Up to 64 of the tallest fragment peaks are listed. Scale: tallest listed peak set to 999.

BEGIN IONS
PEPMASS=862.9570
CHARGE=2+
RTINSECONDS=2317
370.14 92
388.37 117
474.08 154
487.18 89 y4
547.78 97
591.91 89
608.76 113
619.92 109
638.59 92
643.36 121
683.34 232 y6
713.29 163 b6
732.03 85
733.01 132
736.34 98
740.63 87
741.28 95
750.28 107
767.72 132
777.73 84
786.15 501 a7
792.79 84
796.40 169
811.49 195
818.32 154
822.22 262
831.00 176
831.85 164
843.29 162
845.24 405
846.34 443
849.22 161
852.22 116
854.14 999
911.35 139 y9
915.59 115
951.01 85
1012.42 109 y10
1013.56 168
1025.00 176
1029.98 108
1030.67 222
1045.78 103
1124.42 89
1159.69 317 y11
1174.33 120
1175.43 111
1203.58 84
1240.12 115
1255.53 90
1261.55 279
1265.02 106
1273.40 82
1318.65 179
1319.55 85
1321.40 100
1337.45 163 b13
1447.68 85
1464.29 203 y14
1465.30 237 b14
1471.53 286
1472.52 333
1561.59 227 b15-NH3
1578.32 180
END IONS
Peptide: LM(ox)TGFFTGNGPVVQIK
Confidence in the match: 0.99
Competing matches: none
PTMs: oxidation on M2
Elemental formula: C79H125N19O22S
Monoisotopic mass: 1723.8967 Da
Precursor mass error: +1.6 ppm
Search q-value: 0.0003
From protein: Carboxyl-terminal protease (Amuc_1631, B2UM07)
Observed mass: 1723.899 Da

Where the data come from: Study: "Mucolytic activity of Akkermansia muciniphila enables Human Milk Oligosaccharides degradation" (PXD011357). The sample was sourced from Akkermansia muciniphila ATCC BAA-835. Cleaved with trypsin. Mass spectrometer LTQ Orbitrap, fragmentation CID. Fragment m/z values are accurate only to about 0.5.